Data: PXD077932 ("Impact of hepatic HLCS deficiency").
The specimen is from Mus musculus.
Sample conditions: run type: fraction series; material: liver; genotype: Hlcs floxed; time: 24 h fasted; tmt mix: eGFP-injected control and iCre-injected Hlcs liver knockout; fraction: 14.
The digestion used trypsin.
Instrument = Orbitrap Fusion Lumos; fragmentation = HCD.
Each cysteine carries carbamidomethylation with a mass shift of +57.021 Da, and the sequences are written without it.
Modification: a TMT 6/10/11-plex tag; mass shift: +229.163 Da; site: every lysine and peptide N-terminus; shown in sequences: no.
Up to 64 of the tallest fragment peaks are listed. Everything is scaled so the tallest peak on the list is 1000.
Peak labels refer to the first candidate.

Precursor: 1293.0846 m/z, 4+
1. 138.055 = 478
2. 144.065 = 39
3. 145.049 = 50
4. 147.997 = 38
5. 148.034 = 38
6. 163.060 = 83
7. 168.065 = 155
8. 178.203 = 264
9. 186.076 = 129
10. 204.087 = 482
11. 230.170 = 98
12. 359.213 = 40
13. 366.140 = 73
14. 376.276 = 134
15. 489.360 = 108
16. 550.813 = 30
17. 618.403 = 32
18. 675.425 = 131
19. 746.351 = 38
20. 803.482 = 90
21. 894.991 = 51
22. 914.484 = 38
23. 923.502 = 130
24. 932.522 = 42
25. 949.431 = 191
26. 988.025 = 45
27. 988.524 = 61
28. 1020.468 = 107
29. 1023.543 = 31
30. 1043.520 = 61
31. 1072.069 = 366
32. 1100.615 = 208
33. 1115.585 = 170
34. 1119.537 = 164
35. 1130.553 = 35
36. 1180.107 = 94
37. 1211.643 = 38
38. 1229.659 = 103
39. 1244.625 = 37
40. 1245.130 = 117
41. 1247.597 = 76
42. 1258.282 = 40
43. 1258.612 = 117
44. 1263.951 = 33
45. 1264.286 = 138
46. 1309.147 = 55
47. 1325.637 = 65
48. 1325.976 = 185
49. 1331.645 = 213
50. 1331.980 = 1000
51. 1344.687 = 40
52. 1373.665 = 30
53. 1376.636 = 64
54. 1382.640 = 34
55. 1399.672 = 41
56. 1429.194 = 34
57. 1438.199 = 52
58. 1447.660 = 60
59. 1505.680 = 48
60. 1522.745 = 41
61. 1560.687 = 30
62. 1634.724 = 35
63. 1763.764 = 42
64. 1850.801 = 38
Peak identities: [(138.055, "HexNAc fragment"), (144.065, "HexNAc fragment"), (168.065, "HexNAc-2H2O"), (186.076, "HexNAc-H2O"), (204.087, "HexNAc"), (230.170, "tag ion"), (359.213, "b1+"), (366.140, "HexHexNAc"), (376.276, "y1+"), (489.360, "y2+"), (550.813, "y8++"), (618.403, "y3+"), (675.425, "y4+"), (746.351, "b5+"), (803.482, "y5+"), (894.991, "y12++"), (923.502, "y13++"), (932.522, "y6+"), (988.025, "y14++"), (988.524, "y14++ isotope"), (1023.543, "y15++"), (1072.069, "y16++"), (1100.615, "y8+"), (1115.585, "y17++"), (1180.107, "y18++"), (1211.643, "y9-H2O+"), (1229.659, "y9+"), (1244.625, "y19++"), (1245.130, "y19++ isotope"), (1263.951, "Y0+++"), (1264.286, "Y0+++ isotope"), (1309.147, "y20++"), (1331.645, "Y1+++"), (1331.980, "Y1+++ isotope"), (1344.687, "y10+"), (1373.665, "y21++"), (1429.194, "y22-NH3++"), (1522.745, "y24++"), (1560.687, "b12+")]
Putative peptide: EN(+1378.48)GTDAVQEEEESPAEGSKDEPAEQGELK at M+1
ID confidence: good
Runners-up: none in contention
Matched intensity: 72%
Bonds covered: 21 of 28
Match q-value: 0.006
Observed mass: 5168.309 Da (M+1 peak)
Order not shown by the fragments: N2-D5, A6-Q8, S18-K19, P22-A23